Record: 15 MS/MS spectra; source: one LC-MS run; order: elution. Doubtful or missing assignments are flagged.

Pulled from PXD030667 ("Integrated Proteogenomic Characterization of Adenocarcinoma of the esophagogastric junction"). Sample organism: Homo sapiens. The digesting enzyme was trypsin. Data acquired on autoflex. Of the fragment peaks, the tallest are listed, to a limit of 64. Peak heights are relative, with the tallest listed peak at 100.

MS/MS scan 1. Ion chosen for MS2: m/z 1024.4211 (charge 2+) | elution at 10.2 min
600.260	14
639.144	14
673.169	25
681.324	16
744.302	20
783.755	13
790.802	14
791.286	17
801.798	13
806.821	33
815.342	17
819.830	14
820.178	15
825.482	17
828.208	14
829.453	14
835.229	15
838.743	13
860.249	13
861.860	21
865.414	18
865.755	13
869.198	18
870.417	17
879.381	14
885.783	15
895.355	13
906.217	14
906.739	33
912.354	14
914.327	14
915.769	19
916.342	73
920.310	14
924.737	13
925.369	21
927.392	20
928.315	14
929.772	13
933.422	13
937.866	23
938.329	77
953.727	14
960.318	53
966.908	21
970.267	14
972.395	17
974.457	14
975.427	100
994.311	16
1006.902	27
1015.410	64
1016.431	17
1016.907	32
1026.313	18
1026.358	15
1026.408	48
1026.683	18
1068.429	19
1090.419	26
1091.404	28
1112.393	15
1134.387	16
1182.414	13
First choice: VQEQDSGQSGS[Phospho]PSHNDPAK
Confidence: 0.40
Other contenders: VQEQDSGQS[Phospho]GSPSHNDPAK, probability 0.10
The fragments leave the site open.
Observed mass: 2046.828 Da
Annotated peaks, assuming the first: b5+ (600.26); y6+ (681.32); b7+ (744.30); y17-H3PO4++ (861.86); y8+ (865.41); precursor-H3PO4++ (975.43); precursor-H2O++ (1015.41); b10+ (1016.43)

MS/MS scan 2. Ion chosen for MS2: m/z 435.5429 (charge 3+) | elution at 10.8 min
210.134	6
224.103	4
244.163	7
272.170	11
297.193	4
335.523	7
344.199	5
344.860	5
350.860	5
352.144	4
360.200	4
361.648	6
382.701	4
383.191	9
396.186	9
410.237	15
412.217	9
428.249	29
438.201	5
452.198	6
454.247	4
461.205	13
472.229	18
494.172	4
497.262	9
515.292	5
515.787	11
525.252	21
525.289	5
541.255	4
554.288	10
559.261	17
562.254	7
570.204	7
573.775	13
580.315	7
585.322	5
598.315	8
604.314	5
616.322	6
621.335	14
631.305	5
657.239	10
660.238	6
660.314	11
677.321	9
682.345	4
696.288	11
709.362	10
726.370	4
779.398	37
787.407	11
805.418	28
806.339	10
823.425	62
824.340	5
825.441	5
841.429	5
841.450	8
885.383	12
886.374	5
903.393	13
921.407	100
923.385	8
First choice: SAPKPQTS[Phospho]PSPK
Confidence: 0.80
Other contenders: SAPKPQT[Phospho]SPSPK, probability 0.15
The fragments leave the site open.
Observed mass: 1303.607 Da
Annotated peaks, assuming the first: y2+ (244.16); y4-H2O+ (410.24); y8-H3PO4++ (412.22); y4+ (428.25); y8-H2O++ (452.20); y8++ (461.21); y5-H3PO4+ (497.26); y9++ (525.25); y10++ (573.78); y6-H3PO4+ (598.32); y6+ (696.29); y7-H3PO4+ (726.37); b8-H3PO4+ (779.40); y7-H2O+ (806.34); y8-H3PO4+ (823.43); y7+ (824.34); y8-H2O+ (903.39); y8+ (921.41)

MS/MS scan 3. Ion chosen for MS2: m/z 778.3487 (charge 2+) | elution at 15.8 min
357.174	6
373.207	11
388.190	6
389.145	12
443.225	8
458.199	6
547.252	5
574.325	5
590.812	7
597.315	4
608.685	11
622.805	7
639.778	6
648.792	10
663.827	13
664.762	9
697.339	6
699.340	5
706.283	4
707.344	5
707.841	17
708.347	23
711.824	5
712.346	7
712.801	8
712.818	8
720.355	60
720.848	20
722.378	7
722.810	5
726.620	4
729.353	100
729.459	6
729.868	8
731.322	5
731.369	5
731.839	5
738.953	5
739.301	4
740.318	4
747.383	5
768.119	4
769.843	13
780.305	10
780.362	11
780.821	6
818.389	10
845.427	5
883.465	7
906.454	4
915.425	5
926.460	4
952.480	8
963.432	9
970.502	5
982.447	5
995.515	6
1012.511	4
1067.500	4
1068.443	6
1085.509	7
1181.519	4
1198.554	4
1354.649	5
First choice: MEQVSSRPTS[Phospho]PEK
Confidence: 0.80
Other contenders: MEQVSSRPT[Phospho]SPEK, probability 0.10; MEQVSS[Phospho]RPTSPEK, probability 0.05
The fragments leave the site open.
Observed mass: 1554.683 Da
Annotated peaks, assuming the first: int EQV (357.17); y3+ (373.21); b3+ (389.15); y11-NH3++ (639.78); y12-H3PO4++ (663.83); y12++ (712.82); precursor-H3PO4++ (729.35); y8-H3PO4+ (883.47); b8+ (915.43); y8-H2O+ (963.43); b10-H3PO4+ (1085.51)

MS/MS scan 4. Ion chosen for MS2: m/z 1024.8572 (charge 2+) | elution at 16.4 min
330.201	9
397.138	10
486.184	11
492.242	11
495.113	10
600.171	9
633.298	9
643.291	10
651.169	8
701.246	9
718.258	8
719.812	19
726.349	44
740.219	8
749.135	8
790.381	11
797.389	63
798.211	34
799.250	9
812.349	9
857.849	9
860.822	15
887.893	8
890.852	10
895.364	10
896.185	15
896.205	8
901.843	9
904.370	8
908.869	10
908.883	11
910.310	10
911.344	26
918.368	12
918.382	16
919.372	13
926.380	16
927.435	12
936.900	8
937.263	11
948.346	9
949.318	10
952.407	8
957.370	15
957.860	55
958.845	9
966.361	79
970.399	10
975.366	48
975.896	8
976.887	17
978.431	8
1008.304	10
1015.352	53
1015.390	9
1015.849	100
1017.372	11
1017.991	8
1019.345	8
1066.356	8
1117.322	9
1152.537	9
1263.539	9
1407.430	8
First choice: ETS[Phospho]DSS[Phospho]EPEEAPHTTDR via the M+1 peak
Confidence: 0.20
Other contenders: ET[Phospho]S[Phospho]DSSEPEEAPHTTDR via the M+1 peak, probability 0.15; ETS[Phospho]DS[Phospho]SEPEEAPHTTDR via the M+1 peak, probability 0.10; ET[Phospho]SDSS[Phospho]EPEEAPHTTDR via the M+1 peak, probability 0.10
The fragments leave the site open.
Observed mass: 2047.700 Da (M+1 peak)
Annotated peaks, assuming the first: y4+ (492.24); b4-H2O+ (495.11); y6+ (726.35); b6-H2O+ (749.14); y7+ (797.39); b7-H3PO4+ (798.21); b7+ (896.21); precursor-H3PO4++ (975.37); precursor-H2O++ (1015.35); precursor-NH3++ (1015.85); y10+ (1152.54); y11-H2O+ (1263.54)

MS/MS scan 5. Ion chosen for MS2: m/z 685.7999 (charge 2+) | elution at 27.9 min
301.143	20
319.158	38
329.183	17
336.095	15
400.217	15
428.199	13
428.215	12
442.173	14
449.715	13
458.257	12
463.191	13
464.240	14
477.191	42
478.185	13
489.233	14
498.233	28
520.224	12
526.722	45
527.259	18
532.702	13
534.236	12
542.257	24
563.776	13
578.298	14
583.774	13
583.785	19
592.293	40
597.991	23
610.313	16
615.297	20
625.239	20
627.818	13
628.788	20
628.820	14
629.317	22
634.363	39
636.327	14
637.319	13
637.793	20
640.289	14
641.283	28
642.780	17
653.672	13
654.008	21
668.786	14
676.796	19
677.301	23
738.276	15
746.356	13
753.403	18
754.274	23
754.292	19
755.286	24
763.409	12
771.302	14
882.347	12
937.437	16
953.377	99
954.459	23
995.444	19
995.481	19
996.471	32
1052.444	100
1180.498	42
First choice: KS[Phospho]PTMEQAVQTA
Confidence: 0.90
Other contenders: KSPT[Phospho]MEQAVQTA, probability 0.10
The fragments leave the site open.
Chemical formula: C53H92N15O23PS
Observed mass: 1369.585 Da
Annotated peaks, assuming the first: y3+ (319.16); y4-H2O+ (400.22); b8-H3PO4++ (428.20); int EQAV (428.22); b8++ (477.19); b9++ (526.72); b5-H3PO4+ (527.26); b11-H3PO4++ (592.29); b5+ (625.24); b11++ (641.28); precursor-H2O++ (676.80); precursor-NH3++ (677.30); y7+ (746.36); b6+ (754.29); b7+ (882.35); b8+ (953.38); b9-H3PO4+ (954.46); b9+ (1052.44); b10+ (1180.50)

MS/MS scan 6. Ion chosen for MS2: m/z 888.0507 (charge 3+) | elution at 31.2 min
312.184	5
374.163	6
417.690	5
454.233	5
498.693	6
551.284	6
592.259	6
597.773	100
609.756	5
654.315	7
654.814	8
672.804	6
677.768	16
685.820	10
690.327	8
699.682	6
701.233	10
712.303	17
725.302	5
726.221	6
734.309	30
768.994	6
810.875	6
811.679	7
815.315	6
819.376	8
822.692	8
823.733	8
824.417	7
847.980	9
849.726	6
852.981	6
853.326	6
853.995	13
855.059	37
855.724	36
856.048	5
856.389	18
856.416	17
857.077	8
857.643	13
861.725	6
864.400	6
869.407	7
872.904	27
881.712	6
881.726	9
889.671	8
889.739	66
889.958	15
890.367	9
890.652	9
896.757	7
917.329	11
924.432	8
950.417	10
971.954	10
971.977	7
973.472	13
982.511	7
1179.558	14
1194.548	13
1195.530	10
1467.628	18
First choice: HS[Phospho]PTSEPTPPGDALPPVSS[Phospho]PHTHR via the M+1 peak
Confidence: 0.25
Other contenders: HS[Phospho]PTSEPTPPGDALPPVS[Phospho]SPHTHR via the M+1 peak, probability 0.05; HSPTS[Phospho]EPTPPGDALPPVSS[Phospho]PHTHR via the M+1 peak, probability 0.05
The fragments leave the site open.
Observed mass: 2661.130 Da (M+1 peak)
Annotated peaks, assuming the first: y2+ (312.18); b9-H2O++ (498.69); int PPGDAL (551.28); y10++ (597.77); y11++ (654.32); y11++ isotope (654.81); b13++ (677.77); b6-H2O+ (701.23); b14-H2O++ (725.30); b14++ (734.31); b8-H3PO4+ (819.38); precursor-H3PO4+++ (855.06); y16-NH3++ (864.40); y16++ (872.90); precursor-H2O+++ (881.71); b8+ (917.33); b18++ (924.43); y18++ (971.95); y10+ (1194.55); b14+ (1467.63)

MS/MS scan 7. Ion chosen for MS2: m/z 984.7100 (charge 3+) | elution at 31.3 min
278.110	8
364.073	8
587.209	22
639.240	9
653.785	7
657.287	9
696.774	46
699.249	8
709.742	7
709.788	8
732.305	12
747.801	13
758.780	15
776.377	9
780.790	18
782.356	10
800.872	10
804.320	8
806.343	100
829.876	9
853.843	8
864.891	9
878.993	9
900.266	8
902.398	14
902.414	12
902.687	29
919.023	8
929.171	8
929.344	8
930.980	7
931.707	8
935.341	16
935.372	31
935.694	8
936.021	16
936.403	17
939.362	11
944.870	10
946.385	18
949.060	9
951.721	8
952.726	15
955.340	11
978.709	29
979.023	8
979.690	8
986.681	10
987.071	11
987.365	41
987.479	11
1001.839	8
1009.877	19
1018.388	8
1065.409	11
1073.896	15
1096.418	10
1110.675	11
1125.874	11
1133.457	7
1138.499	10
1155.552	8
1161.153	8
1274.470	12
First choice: KQNST[Phospho]PESDYDNTPNDMEPDGMGSSR
Confidence: 0.25
Other contenders: KQNS[Phospho]TPESDYDNTPNDMEPDGMGSSR, probability 0.20; KQNSTPESDY[Phospho]DNTPNDMEPDGMGSSR, probability 0.10
The fragments leave the site open.
Observed mass: 2951.108 Da
Annotated peaks, assuming the first: int PNDME (587.21); b5+ (639.24); y13++ (696.77); b13++ (780.79); y15++ (804.32); y8+ (806.34); b8-NH3+ (935.34); y9+ (935.37); precursor-H2O+++ (978.71); precursor-NH3+++ (979.02); b18++ (1073.90)

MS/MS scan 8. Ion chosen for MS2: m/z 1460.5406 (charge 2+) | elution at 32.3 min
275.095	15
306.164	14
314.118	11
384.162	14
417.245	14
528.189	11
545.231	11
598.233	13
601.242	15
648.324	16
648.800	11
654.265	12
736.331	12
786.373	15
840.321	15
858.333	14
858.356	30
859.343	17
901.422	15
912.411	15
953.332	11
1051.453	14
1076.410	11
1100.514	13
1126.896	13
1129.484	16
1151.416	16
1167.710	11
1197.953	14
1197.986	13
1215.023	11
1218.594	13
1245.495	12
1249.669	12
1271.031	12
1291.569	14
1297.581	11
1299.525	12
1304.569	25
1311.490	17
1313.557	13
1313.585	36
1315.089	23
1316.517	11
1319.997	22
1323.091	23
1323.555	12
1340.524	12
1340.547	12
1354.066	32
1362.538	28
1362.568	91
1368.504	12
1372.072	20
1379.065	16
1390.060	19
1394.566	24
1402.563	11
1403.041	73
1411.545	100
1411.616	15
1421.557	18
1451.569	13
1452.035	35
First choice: SPDEATAADQES[Phospho]EDDLSAS[Phospho]RTS[Phospho]LER
Confidence: 0.20
Other contenders: SPDEATAADQES[Phospho]EDDLS[Phospho]ASRTS[Phospho]LER, probability 0.20; SPDEATAADQES[Phospho]EDDLS[Phospho]AS[Phospho]RTSLER, probability 0.10; SPDEATAADQES[Phospho]EDDLSASRT[Phospho]S[Phospho]LER, probability 0.05
The fragments leave the site open.
Observed mass: 2919.067 Da
Annotated peaks, assuming the first: y3+ (417.25); b6+ (601.24); b7-H2O+ (654.27); b9-H2O+ (840.32); b9+ (858.36); y19-H2O++ (1151.42); y23++ (1368.50); y11+ (1394.57); precursor-H3PO4++ (1411.55); y12-H3PO4+ (1411.62); precursor-NH3++ (1452.04)

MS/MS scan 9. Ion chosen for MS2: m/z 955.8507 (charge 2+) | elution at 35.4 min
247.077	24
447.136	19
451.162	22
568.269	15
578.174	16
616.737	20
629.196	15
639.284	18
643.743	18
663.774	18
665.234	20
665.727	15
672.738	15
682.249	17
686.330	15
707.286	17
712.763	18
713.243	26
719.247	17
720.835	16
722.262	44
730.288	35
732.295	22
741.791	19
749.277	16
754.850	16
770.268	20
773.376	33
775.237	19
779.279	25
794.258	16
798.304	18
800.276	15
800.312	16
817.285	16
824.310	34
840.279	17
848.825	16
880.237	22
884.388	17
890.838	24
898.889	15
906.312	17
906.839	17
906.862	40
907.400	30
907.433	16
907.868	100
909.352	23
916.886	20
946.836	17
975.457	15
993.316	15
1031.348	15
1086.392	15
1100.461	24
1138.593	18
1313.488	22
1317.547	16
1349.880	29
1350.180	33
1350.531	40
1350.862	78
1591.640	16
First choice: VEAKEES[Phospho]EESDEDMGF
Confidence: 0.90
Other contenders: VEAKEESEES[Phospho]DEDMGF, probability 0.05
The fragments leave the site open.
Chemical formula: C74H112N17O38PS
Observed mass: 1909.687 Da
Annotated peaks, assuming the first: int SDED (447.14); y4-H2O+ (451.16); b6+ (686.33); b12-H2O++ (712.76); y6+ (713.24); b13-H3PO4++ (730.29); b13-H2O++ (770.27); b13++ (779.28); y7+ (800.28); b15-H3PO4++ (824.31); b8-H3PO4+ (884.39); y15++ (906.31); precursor-H3PO4++ (906.86); precursor-H2O++ (946.84); b10-H3PO4+ (1100.46); b11+ (1313.49)

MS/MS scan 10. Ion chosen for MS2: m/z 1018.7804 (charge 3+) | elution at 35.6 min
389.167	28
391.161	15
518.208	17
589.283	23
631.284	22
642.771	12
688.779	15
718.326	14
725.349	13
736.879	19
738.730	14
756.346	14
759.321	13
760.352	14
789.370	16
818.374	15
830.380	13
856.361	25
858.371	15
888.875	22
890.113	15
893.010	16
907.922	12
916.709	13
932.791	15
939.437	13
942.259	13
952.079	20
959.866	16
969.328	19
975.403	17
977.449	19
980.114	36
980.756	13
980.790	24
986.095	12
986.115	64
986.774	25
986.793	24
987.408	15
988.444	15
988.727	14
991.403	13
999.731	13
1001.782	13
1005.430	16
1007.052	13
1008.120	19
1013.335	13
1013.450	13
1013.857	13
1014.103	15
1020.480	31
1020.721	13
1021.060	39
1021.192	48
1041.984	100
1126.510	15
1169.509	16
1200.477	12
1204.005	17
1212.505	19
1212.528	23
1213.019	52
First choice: no confident match
Observed mass: 3053.319 Da

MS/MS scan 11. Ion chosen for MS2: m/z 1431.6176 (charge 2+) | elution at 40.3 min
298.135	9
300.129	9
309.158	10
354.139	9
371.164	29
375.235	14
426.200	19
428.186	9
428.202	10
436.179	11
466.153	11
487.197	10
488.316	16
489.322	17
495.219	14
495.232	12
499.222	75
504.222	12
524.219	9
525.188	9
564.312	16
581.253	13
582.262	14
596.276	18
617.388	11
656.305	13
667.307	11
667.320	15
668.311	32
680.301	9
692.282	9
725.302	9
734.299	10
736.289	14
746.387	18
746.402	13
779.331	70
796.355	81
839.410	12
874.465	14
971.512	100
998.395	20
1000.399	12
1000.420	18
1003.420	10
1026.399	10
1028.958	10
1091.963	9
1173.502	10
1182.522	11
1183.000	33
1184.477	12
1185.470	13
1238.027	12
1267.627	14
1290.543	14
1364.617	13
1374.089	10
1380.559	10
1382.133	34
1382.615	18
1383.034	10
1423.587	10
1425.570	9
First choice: AGQNQPAEPDASAC[Carbamidomethyl]TPES[Phospho]PQEELLSR
Confidence: 0.85
Chemical formula: C113H181N34O49PS
Observed mass: 2861.221 Da
Annotated peaks: int GQN (300.13); b4-NH3+ (354.14); b4+ (371.16); y3+ (375.24); int QPAE (426.20); int GQNQ (428.19); y4+ (488.32); b5+ (499.22); int PAEPDA (581.25); b6+ (596.28); b7+ (667.32); y6+ (746.40); b8-NH3+ (779.33); b8+ (796.36); y7+ (874.47); y8+ (971.51); y21-H2O++ (1173.50); y21++ (1182.52); y22-NH3++ (1238.03); y11+ (1364.62); b14-NH3+ (1380.56); precursor-H3PO4++ (1382.62)

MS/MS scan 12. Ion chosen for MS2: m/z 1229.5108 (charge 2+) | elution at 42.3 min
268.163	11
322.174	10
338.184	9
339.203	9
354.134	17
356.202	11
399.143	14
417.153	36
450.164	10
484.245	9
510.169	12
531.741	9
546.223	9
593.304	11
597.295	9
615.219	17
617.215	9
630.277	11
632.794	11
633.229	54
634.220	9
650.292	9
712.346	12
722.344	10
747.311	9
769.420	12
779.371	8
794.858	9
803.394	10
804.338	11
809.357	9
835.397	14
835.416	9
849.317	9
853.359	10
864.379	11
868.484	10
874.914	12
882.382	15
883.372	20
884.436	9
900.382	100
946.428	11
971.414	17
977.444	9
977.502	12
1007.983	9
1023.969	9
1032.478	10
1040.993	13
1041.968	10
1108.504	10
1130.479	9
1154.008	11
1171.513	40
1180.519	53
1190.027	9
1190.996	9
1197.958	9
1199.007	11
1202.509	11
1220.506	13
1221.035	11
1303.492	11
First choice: ET[Phospho]YGGSDLREDAIAPGISEHTC[Carbamidomethyl]
Confidence: 0.55
Other contenders: ETYGGS[Phospho]DLREDAIAPGISEHTC[Carbamidomethyl], probability 0.35
The fragments leave the site open.
Observed mass: 2457.007 Da
Annotated peaks, assuming the first: int PGI (268.16); int IAPG (339.20); y3-H2O+ (399.14); y3+ (417.15); y5-H2O+ (615.22); y5+ (633.23); b15-H3PO4++ (779.37); y8-H2O+ (882.38); y8+ (900.38); y9+ (971.41); b20-H3PO4++ (1040.99); precursor-H3PO4++ (1180.52); precursor-H2O++ (1220.51); b11+ (1303.49)

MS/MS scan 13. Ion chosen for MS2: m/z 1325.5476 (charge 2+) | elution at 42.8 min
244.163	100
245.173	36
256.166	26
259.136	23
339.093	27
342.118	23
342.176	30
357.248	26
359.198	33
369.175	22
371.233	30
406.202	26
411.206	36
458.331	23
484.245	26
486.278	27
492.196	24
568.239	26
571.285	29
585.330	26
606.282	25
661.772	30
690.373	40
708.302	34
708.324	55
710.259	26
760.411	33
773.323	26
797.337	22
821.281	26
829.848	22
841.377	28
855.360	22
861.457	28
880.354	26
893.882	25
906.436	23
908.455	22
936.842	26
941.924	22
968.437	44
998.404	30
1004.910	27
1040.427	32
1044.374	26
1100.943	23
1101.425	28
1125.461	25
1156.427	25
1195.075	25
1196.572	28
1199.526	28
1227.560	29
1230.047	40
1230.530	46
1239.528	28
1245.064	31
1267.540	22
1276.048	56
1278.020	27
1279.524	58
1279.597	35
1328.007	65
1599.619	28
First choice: SFSKEELM[Oxidation]SS[Phospho]DLEET[Phospho]AGSTSIPK via the M+1 peak
Confidence: 0.20
Other contenders: SFSKEELM[Oxidation]S[Phospho]S[Phospho]DLEETAGSTSIPK via the M+1 peak, probability 0.10; SFSKEELM[Oxidation]S[Phospho]SDLEET[Phospho]AGSTSIPK via the M+1 peak, probability 0.05
The fragments leave the site open.
Observed mass: 2649.081 Da (M+1 peak)
Annotated peaks, assuming the first: y2+ (244.16); y3+ (357.25); b6+ (708.32); y8+ (760.41); b15-NH3++ (936.84); b8+ (968.44); b18-NH3++ (1044.37); y11+ (1199.53); b11-H3PO4+ (1239.53); precursor-H3PO4++ (1276.05)

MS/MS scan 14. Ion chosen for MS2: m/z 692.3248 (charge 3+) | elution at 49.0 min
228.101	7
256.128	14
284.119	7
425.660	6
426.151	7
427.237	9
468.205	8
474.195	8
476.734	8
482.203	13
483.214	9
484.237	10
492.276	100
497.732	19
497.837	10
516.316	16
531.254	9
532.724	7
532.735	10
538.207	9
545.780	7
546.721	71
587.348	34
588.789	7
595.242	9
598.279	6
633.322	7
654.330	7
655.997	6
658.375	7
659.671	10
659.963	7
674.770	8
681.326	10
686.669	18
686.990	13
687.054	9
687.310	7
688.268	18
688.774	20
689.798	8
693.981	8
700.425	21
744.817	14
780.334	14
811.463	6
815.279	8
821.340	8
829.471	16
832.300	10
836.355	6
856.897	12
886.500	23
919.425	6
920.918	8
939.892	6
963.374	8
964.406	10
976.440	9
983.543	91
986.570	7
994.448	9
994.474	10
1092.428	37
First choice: KGSDHS[Phospho]ASLEPGELAELVR
Confidence: 0.35
Other contenders: KGS[Phospho]DHSASLEPGELAELVR, probability 0.35; KGSDHSAS[Phospho]LEPGELAELVR, probability 0.15
The fragments leave the site open.
Observed mass: 2073.953 Da
Annotated peaks, assuming the first: b3-NH3+ (256.13); b8++ (425.66); b9++ (482.20); y9++ (492.28); b10-H3PO4++ (497.73); y4+ (516.32); b10-NH3++ (538.21); b10++ (546.72); y5+ (587.35); b11++ (595.24); precursor-H3PO4+++ (659.67); b13++ (688.27); b13++ isotope (688.77); y6+ (700.43); b14++ (744.82); b15++ (780.33); y7-H2O+ (811.46); y7+ (829.47); b8-H2O+ (832.30); b16-NH3++ (836.36); y8+ (886.50); b9+ (963.37); y9+ (983.54); b10-H3PO4+ (994.45); b10+ (1092.43)

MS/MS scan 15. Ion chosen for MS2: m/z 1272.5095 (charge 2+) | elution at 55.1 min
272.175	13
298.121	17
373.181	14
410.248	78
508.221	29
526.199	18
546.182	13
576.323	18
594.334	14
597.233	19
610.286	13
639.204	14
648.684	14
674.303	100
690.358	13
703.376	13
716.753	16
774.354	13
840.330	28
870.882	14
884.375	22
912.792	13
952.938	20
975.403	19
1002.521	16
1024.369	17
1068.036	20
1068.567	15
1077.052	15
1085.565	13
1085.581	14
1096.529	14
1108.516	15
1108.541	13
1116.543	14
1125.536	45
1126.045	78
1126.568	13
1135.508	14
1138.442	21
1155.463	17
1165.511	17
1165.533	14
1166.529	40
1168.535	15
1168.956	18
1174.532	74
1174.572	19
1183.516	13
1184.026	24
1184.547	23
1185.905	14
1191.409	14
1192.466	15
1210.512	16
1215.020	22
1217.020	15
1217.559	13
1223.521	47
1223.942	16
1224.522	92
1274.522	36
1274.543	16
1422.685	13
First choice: GRLT[Phospho]PS[Phospho]PDIIVLS[Phospho]DNEASS[Phospho]PR
Confidence: 0.70
Other contenders: GRLT[Phospho]PS[Phospho]PDIIVLS[Phospho]DNEAS[Phospho]SPR, probability 0.05
The fragments leave the site open.
Observed mass: 2543.004 Da
Annotated peaks, assuming the first: y2+ (272.18); b4-H3PO4+ (410.25); b4+ (508.22); y4+ (526.20); y5+ (597.23); b6-H3PO4+ (674.30); y7+ (840.33); y9-H3PO4+ (1024.37); b10+ (1210.51); precursor-H3PO4++ (1223.52); b12+ (1422.69)